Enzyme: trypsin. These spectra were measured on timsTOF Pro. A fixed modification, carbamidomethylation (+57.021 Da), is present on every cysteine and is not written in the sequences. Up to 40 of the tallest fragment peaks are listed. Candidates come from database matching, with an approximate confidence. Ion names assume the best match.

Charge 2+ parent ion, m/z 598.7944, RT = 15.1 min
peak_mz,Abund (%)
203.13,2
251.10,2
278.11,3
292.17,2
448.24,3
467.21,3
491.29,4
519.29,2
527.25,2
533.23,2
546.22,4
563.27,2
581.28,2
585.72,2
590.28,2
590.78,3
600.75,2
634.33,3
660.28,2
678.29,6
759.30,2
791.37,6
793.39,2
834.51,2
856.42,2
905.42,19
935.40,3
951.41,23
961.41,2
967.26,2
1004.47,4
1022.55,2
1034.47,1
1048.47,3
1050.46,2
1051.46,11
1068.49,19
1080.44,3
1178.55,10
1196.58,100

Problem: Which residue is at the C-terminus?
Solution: Lysine, i.e. K.

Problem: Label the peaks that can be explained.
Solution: 292.17 b2, 448.24 y4, 467.21 b8-H2O++, 519.29 b4, 563.27 y5, 590.28 prec-NH3++, 634.33 b5, 660.28 y6-H2O, 678.29 y6, 791.37 y7, 905.42 y8, 951.41 b8, 1050.46 b9, 1051.46 y9-NH3, 1068.49 y9, 1196.58 prec

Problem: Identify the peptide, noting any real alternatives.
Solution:
1. KYNIDDSN[Deamidated]VK	95%

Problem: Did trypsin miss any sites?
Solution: Missed sites: 1, after K1.

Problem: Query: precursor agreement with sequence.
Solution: theoretical_mz=598.7933; error=+1.8 ppm.

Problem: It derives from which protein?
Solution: Hypothetical lipoprotein (Fjoh_2342, A5FHF7), residues 160 to 169.

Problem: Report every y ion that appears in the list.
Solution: y4, y5, y6, y7, y8 and y9.